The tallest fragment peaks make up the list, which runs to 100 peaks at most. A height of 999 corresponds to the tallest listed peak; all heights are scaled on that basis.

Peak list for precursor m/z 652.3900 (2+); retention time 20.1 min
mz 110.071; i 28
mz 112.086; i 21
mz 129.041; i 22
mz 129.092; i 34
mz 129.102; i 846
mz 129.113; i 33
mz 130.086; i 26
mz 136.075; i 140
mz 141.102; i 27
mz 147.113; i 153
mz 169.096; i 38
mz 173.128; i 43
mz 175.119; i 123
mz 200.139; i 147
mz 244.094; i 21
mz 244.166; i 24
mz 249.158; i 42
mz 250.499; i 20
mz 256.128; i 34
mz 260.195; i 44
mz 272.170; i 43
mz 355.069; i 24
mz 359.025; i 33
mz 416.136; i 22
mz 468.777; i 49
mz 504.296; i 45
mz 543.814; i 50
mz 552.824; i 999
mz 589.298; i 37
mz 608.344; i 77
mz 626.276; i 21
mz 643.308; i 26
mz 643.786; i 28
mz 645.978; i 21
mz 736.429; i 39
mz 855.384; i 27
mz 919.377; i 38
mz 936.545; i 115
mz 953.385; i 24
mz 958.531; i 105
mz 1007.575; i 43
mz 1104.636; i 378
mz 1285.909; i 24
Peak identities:
ion	m/z
y1	147.113
y2	260.195
y5	608.344
y6	736.429
y8	936.545
y8++	468.777
y9	1007.575
y9++	504.296
y10	1104.636
y10++	552.824
b2	200.139
y1-H2O	129.102
y1-NH3	130.086
y10-H2O++	543.814
int PA-CO	141.102
int PA	169.096
int PAS	256.128
immonium Y	136.075
Peptide call: AKPASLKGQYIK, confident, 99%
PTMs: none
Elemental formula: C60H102N16O16
Theoretical neutral mass: 1302.7660 Da
Bonds covered: 7 of 11
Precursor neutral mass: 1302.765 Da

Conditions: The sample was digested using trypsin.